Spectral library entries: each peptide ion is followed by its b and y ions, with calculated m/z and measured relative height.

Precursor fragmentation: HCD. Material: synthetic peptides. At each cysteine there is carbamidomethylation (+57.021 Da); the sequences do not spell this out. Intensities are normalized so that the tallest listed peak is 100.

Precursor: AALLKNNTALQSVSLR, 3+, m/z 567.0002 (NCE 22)
143.081 17 b2
175.119 3 y1
256.166 41 b3
281.171 1 y5++
288.203 3 y2
345.201 16 y6++
369.250 15 b4
375.235 24 y3
401.743 20 y7++
413.743 3 b8++
437.261 2 y8++
449.261 12 b9++
474.303 21 y4
487.785 3 y9++
505.803 10 b10++
544.807 8 y10++
561.336 100 y5
569.833 9 b11++
611.388 14 b6
613.349 5 b12++
662.883 1 b13++
665.875 74 y12++
689.394 71 y6
706.399 1 b14++
722.418 71 y13++
725.430 5 b7
778.960 49 y14++
802.478 34 y7
814.478 4 y15++
826.478 6 b8
873.515 7 y8
897.515 28 b9
974.563 2 y9
1010.599 13 b10
1088.606 3 y10
1138.658 1 b11

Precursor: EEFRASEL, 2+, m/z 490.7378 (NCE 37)
132.102 100 y1
259.092 11 b2
261.145 2 y2
426.217 2 y7++
562.262 15 b4
575.315 20 y5
633.299 5 b5
720.331 17 b6
722.383 73 y6
849.374 17 b7
851.426 16 y7

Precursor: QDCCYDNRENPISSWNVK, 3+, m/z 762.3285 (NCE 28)
147.113 14 y1
244.093 24 b2
246.181 9 y2
360.224 10 y3
404.123 26 b3
465.756 49 y8++
546.303 9 y4
556.698 6 b8++
564.154 2 b4
621.219 2 b9++
633.336 16 y5
665.349 7 y11++
678.241 13 b10++
720.367 100 y6
722.371 57 y12++
726.767 2 b11++
779.884 54 y13++
833.452 19 y7
842.244 5 b6
861.416 52 y14++
930.504 58 y8
941.431 49 y15++
1021.446 51 y16++
1044.547 9 y9
1078.960 22 y17++
1112.388 4 b8
1173.590 2 y10
1241.431 2 b9
1355.474 6 b10

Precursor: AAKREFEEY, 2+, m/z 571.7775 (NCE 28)
182.081 36 y1
311.124 9 y2
352.198 3 b6++
416.719 18 b7++
427.278 5 b4
440.166 2 y3
481.241 100 b8++
500.740 17 y7++
536.259 15 y8++
556.320 8 b5
587.235 1 y4
703.389 14 b6
832.431 45 b7
872.378 8 y6
961.474 26 b8
1000.473 8 y7
1071.510 1 y8

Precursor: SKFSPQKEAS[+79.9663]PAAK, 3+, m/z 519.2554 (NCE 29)
147.113 22 y1
216.134 44 b2
218.150 16 y2
363.203 11 b3
386.240 50 y4
450.235 15 b4
466.745 9 b8++
547.287 5 b5
553.766 66 y10++
597.282 39 y11++
624.275 12 y6
670.816 100 y12++
675.346 13 b6
753.318 11 y7
803.441 5 b7
881.413 16 y8

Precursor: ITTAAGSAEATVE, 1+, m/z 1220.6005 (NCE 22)
419.214 4 y4
458.261 10 b5
515.282 6 b6
548.256 4 y5
602.314 16 b7
619.293 10 y6
673.352 34 b8
706.325 8 y7
763.347 22 y8
802.394 68 b9
834.384 22 y9
873.431 100 b10
905.421 10 y10
974.479 70 b11
1006.469 10 y11
1073.547 70 b12

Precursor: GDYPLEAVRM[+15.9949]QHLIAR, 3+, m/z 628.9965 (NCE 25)
173.056 1 b2
336.119 7 b3
359.240 1 y3
433.172 3 b4
472.324 2 y4
520.793 4 y8++
570.327 4 y9++
605.846 11 y10++
670.367 17 y11++
675.298 1 b6
707.333 1 b12++
726.909 20 y12++
763.875 1 b13++
775.435 100 y13++
856.967 7 y14++

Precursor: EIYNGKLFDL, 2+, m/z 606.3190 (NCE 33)
132.102 82 y1
243.134 91 b2
247.129 88 y2
394.197 13 y3
406.197 9 b3
507.281 10 y4
635.376 27 y5
692.398 100 y6
705.357 11 b6
806.441 92 y7
818.441 17 b7
965.509 6 b8
969.504 100 y8
1080.536 11 b9

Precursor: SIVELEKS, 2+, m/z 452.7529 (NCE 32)
106.050 13 y1
201.123 100 b2
234.145 59 y2
300.192 7 b3
352.695 5 y6++
363.187 26 y3
429.234 5 b4
476.271 39 y4
605.314 52 y5
704.383 95 y6